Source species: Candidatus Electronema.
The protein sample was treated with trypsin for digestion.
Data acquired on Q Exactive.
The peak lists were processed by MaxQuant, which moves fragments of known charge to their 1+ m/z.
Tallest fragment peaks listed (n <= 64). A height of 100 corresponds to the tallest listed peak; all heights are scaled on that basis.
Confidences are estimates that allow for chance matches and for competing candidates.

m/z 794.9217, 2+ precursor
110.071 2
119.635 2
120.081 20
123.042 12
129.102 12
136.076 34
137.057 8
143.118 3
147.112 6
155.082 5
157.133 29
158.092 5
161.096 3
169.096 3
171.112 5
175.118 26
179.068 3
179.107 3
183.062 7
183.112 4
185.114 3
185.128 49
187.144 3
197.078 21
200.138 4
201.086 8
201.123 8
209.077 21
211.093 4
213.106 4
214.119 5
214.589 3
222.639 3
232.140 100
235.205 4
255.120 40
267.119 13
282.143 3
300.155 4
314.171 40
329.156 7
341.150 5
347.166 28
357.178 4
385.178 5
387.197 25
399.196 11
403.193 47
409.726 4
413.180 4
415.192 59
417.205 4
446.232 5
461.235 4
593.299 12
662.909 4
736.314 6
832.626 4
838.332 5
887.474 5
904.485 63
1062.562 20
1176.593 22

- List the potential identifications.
  LAEVNGTPTLFVN(deam)GR
Assignment confidence: very strong

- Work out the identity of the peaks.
  232.140 (y2), 904.485 (y8), 185.128 (b2), 314.171 (b3), 157.133 (a2), 347.166 (y3), 175.118 (y1), 1176.593 (y11), 120.081 (imm(F)), 1062.562 (y10), 593.299 (y5), 201.086 (internal AE), 329.156 (y3-H2O), 446.232 (y4), 158.092 (y1-NH3), 214.119 (internal VN), 300.155 (internal AEV), 357.178 (internal GTPT), 282.143 (internal AEV-H2O)

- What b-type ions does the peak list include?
  b2 and b3.

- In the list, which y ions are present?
  y1, y2, y3, y4, y5, y8, y10 and y11.

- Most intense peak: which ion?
  mz=232.140; ion=y2; description=the last 2 residues (GR), charge 1+

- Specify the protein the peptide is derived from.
  Protein-disulfide isomerase (CDV28_10743, A0A521G2Y4), residues 254 to 268.